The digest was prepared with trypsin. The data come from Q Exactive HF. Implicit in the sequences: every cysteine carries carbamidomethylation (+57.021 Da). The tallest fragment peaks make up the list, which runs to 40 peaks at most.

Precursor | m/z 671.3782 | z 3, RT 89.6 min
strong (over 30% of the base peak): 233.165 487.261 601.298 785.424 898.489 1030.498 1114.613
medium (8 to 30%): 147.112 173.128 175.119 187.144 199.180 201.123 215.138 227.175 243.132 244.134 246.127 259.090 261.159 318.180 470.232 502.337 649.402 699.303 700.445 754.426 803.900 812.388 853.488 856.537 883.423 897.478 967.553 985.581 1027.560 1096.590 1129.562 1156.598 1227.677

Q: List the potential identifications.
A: FLGLGIVGVEELLANPSQR [high]

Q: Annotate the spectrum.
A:
175.119	y1
487.261	y4
244.134	y4 2+
601.298	y5
785.424	y7
1027.560	y9
1156.598	y10
261.159	b2
318.180	b3
700.445	b7
856.537	b9
985.581	b10
1114.613	b11
1227.677	b12
470.232	y4-NH3
967.553	b10-H2O
1096.590	b11-H2O
233.165	a2
199.180	int. LL-CO
215.138	int. EL-CO
227.175	int. LL
243.132	int. EL
259.090	int. EE

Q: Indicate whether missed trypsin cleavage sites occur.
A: It has none.